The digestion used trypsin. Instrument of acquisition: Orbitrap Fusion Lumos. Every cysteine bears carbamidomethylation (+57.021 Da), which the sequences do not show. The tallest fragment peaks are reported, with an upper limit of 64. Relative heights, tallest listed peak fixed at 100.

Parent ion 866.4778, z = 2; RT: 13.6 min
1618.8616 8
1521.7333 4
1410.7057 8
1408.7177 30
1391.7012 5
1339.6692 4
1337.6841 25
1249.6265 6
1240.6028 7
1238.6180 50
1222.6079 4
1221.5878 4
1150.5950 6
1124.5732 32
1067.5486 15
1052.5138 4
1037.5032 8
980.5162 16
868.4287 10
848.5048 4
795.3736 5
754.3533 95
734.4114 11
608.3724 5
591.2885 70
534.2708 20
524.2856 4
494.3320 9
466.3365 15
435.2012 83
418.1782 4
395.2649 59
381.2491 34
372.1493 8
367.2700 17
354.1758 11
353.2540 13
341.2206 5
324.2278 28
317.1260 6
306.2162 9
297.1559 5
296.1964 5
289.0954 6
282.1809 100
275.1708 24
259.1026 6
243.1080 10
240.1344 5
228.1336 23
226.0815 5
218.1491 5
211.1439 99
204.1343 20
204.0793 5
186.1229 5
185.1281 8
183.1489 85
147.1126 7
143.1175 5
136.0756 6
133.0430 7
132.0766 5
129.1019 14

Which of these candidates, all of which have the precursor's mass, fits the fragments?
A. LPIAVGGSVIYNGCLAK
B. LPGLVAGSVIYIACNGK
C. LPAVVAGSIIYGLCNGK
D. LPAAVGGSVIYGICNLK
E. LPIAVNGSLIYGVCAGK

Choose E, LPIAVNGSLIYGVCAGK. The b and y ion matches total 12 for A, 7 for B, 9 for C, 6 for D and 19 for E.

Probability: 99%
Labelled peaks:
mz,ion
129.1019,y1-H2O
133.0430,C(cam) immonium
136.0756,Y immonium
147.1126,y1
183.1489,a2
185.1281,int IA
186.1229,y2-H2O
204.1343,y2
211.1439,b2
259.1026,int NGS
275.1708,y3
282.1809,int PIA
289.0954,int CAG
306.2162,b3-H2O
317.1260,int GVC
324.2278,b3
367.2700,a4
381.2491,int PIAV
395.2649,b4
418.1782,y4-NH3
435.2012,y4
466.3365,a5
494.3320,b5
534.2708,y5
591.2885,y6
608.3724,b6
734.4114,b8-H2O
754.3533,y7
980.5162,y9
1067.5486,y10
1124.5732,y11
1221.5878,y12-NH3
1238.6180,y12
1337.6841,y13
1391.7012,y14-NH3
1408.7177,y14
1618.8616,y16